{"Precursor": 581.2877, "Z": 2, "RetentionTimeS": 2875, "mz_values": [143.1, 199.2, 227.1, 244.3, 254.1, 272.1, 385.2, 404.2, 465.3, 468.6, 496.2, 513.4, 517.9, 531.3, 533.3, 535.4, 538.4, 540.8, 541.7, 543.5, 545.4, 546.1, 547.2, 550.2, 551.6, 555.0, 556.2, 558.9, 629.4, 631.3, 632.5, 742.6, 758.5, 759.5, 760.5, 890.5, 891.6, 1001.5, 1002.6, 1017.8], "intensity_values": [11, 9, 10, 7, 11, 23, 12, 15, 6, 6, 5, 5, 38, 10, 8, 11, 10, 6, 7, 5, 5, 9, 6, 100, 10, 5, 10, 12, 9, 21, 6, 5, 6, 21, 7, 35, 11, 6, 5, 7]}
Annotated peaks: [(404.2, "y3 +NDR"), (631.3, "y5 +NL"), (759.5, "y6 +Q"), (890.5, "y7 +M"), (496.2, "y8^2 +T"), (531.3, "b4"), (758.5, "b6 +NL"), (254.1, "b2-H2O"), (385.2, "b3-H2O"), (513.4, "b4-H2O"), (143.1, "a1"), (244.3, "a2"), (272.1, "b2 or y2-H2O"), (632.5, "y5 M+1"), (760.5, "y6 M+1"), (891.6, "y7 M+1")]
Best hit: [Carbamidomethyl]-ITMQNLNDR
Chance of being right: 45%
Close rivals: [Carbamidomethyl]-LTMQNLNDR [45%]
The I/L forms fit the peaks equally well.

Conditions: The sample analysed here came from Homo sapiens. Experimental condition: strain: 38HK (HPV38 E6/E7-transformed keratinocytes); material: nuclear protein extract; extract: tandem affinity purification (IgG then calmodulin). Digestion was done with trypsin. Instrument: LTQ Orbitrap Elite; fragmentation: CID. MS2 resolution: low (0.5 m/z tolerance).